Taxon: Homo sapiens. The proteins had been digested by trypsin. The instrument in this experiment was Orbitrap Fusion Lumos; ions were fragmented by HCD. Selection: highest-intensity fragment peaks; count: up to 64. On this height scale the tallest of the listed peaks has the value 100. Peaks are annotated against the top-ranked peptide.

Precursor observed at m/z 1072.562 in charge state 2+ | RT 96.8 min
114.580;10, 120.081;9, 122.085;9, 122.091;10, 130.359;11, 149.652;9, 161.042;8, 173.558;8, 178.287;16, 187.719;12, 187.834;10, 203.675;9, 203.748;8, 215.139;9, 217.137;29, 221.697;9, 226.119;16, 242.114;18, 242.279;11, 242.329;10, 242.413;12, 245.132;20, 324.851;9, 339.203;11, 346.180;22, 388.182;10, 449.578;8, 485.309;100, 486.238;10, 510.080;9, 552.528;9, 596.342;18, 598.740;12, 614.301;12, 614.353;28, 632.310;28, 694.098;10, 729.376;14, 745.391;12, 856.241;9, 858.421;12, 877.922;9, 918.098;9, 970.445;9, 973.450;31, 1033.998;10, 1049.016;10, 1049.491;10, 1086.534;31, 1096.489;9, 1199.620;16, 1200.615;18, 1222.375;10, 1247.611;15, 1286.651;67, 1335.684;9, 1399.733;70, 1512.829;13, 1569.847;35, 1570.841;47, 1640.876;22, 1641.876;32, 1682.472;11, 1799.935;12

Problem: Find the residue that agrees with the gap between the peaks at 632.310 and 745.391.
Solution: A gap of 113.081 fits leucine or isoleucine (L/I), residue mass 113.084.

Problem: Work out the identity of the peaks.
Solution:
485.309	y(4)
614.353	y(5) +E
729.376	y(6) +D
858.421	y(7) +E
973.450	y(8) +D
1086.534	y(9) +L
1199.620	y(10) +L
1286.651	y(11) +S
1399.733	y(12) +I
1512.829	y(13) +I
1569.847	y(14) +G
1640.876	y(15) +A
245.132	b(2) +MI
346.180	b(3) +T
632.310	b(7)
745.391	b(8) +I
596.342	y(5)-H2O
486.238	b(5)-H2O
614.301	b(7)-H2O
217.137	a(2)
215.139	internal-IT
226.119	internal-PQ
339.203	internal-PQL
1200.615	y(10) iso1
1570.841	y(14) iso1
1641.876	y(15) iso1

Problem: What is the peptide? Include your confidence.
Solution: MITSAAGIISLLDEDEPQLK - 0.99

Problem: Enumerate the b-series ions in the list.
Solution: b2, b3, b7 and b8.

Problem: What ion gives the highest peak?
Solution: At m/z 485.309 the ion is y(4), which denotes the last 4 residues (PQLK), charge 1+.

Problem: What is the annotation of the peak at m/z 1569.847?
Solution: The identity of the m/z 1569.847 peak is y(14): the last 14 residues (GIISLLDEDEPQLK), charge 1+.